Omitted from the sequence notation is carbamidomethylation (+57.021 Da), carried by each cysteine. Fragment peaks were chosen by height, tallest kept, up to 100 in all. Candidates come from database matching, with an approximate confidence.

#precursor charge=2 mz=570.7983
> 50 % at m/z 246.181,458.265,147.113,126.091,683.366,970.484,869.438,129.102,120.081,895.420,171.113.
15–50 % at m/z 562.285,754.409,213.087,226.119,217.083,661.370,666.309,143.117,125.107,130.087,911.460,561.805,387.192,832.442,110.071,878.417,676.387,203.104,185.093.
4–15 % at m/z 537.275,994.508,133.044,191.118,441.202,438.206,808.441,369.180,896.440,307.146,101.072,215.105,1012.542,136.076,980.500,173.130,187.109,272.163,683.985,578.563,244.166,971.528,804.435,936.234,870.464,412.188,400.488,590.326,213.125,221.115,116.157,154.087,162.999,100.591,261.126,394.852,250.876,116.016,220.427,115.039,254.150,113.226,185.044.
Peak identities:
147.11: y1
246.18: y2
458.27: y4
683.37: y6
754.41: y7
869.44: y8
970.48: y9
171.11: b1
272.16: b2
387.19: b3
895.42: b8
129.10: y1-18
130.09: y1-17
254.15: b2-18
369.18: b3-18
441.20: b4-17
666.31: b6-17
143.12: a1
244.17: a2
562.29: prec-17^2
185.09: internal PD-28
187.11: internal DV-28
213.09: internal PD
215.11: internal DV
217.08: internal TD
226.12: internal PQ
101.07: Q immonium
Top candidate: (+42.01)-KTDAPQPDVK
P(correct): 99%
Theoretical neutral mass: 1139.5823 Da
Matched intensity: 62%
Precursor neutral mass: 1139.582 Da
Residues the ladder does not order: P5-Q6, P7-D8

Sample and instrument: Source species: Homo sapiens. Proteolysis was carried out with trypsin. Ions fragmented via HCD.